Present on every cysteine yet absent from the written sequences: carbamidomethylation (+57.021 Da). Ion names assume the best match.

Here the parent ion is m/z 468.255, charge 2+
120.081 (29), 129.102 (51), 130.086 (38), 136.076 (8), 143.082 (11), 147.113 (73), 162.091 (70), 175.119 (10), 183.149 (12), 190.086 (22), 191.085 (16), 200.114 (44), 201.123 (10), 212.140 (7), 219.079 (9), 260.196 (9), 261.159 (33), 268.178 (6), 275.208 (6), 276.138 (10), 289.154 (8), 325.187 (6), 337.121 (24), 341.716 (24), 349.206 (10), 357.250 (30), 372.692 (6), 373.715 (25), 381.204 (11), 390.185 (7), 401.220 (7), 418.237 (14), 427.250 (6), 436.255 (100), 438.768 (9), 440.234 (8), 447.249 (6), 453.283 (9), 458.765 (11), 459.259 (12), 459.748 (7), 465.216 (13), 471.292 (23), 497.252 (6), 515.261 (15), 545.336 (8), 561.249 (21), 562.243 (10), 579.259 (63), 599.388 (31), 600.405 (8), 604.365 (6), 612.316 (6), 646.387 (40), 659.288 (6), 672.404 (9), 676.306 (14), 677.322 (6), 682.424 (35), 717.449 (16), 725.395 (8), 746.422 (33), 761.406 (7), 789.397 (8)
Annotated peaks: 147.113 y1+; 260.196 y2+; 357.250 y3+; 471.292 y4+; 599.388 y5+; 746.422 y6+; 373.715 y6++; 190.086 b1+; 337.121 b2+; 465.216 b3+; 579.259 b4+; 676.306 b5+; 789.397 b6+; 129.102 y1-H2O+; 130.086 y1-NH3+; 453.283 y4-H2O+; 682.424 y6-CH4SO+; 341.716 y6-CH4SO++; 401.220 b3-CH4SO+; 515.261 b4-CH4SO+; 561.249 b4-H2O+; 612.316 b5-CH4SO+; 659.288 b5-NH3+; 725.395 b6-CH4SO+; 162.091 a1+; 761.406 a6+; 436.255 precursor-CH4SO++; 276.138 internal M[Oxidation]K; 325.187 internal NPI; 120.081 immonium F
Matches:
1) [Acetyl]-FM[Oxidation]KNPIK (confidence 0.85)
2) other (confidence 0.15)
Formula: C43H70N10O11S
Share of listed intensity explained: 67%
Bonds covered: 6 of 6
Measured neutral mass: 934.495 Da

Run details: These are HCD spectra acquired on Orbitrap Fusion ETD. The sample consists of synthetic peptides.